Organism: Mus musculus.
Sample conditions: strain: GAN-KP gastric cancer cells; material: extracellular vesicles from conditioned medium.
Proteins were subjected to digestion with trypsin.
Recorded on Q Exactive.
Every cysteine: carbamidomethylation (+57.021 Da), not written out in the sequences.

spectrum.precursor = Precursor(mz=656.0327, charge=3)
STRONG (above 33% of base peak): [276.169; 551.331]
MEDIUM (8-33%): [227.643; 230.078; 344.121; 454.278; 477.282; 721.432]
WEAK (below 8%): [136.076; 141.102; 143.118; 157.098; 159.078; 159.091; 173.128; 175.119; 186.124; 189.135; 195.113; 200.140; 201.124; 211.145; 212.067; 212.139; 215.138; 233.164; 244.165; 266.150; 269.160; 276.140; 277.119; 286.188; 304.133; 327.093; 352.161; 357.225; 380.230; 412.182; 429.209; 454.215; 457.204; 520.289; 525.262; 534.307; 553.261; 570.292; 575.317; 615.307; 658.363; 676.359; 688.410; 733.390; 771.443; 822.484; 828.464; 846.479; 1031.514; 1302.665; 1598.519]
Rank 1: RLSPPECLNASLLGGILR
How sure: 30%
Competing matches: something else, probability 70%
Measured neutral mass: 1965.076 Da
Matched peaks: 551.331 (b5), 276.169 (b5(2+)), 454.278 (b4), 227.643 (b4(2+)), 534.307 (b5-NH3), 175.119 (y1), 201.124 (internal-LS), 173.128 (internal-LS-CO), 525.262 (b9-H2O(2+)), 357.225 (b3), 195.113 (internal-PP), 159.078 (internal-AS)